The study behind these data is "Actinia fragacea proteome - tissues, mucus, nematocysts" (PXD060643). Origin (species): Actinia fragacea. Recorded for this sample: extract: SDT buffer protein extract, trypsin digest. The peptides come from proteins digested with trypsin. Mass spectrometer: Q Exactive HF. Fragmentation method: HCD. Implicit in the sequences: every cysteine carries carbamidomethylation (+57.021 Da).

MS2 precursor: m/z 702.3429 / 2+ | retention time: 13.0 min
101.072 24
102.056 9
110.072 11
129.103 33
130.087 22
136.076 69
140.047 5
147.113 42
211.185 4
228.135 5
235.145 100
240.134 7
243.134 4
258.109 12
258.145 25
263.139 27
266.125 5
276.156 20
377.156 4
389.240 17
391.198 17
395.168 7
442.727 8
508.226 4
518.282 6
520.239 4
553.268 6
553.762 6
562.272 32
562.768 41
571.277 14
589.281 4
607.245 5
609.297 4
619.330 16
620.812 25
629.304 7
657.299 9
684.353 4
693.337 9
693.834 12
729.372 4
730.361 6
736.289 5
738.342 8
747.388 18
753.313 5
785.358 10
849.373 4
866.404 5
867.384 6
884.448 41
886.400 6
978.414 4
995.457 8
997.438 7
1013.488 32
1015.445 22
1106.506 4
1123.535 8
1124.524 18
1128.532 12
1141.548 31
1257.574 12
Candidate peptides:
#1 YVQEHQTELEK [99%]
Formula: C61H94N16O22
Monoisotopic mass: 1402.6729 Da
Explained intensity: 90%
Neutral mass: 1402.671 Da
Cleavage: one end was not made by the enzyme
Fragment assignments:
- 147.113: y1 +K
- 276.156: y2 +E
- 389.240: y3 +L
- 518.282: y4 +E
- 619.330: y5 +T
- 747.388: y6 +Q
- 884.448: y7 +H
- 442.727: y7++
- 1013.488: y8 +E
- 1141.548: y9 +Q
- 571.277: y9++
- 620.812: y10++ +V
- 263.139: b2 +YV
- 391.198: b3 +Q
- 520.239: b4 +E
- 657.299: b5 +H
- 785.358: b6 +Q
- 886.400: b7 +T
- 1015.445: b8 +E
- 508.226: b8++
- 1128.532: b9 +L
- 1257.574: b10 +E
- 129.103: y1-H2O
- 130.087: y1-NH3
- 258.145: y2-H2O
- 729.372: y6-H2O
- 730.361: y6-NH3
- 1123.535: y9-H2O
- 1124.524: y9-NH3
- 562.272: y9-H2O++
- 562.768: y9-NH3++
- 997.438: b8-H2O
- 235.145: a2
- 629.304: a5
- 693.337: p-H2O++
- 693.834: p-NH3++
- 228.135: internal-VQ
- 243.134: internal-EL
- 258.109: internal-QE
- 266.125: internal-HQ
- 377.156: internal-QEH-H2O
- 395.168: internal-QEH
- 101.072: Q immonium
- 102.056: E immonium
- 110.072: H immonium
- 136.076: Y immonium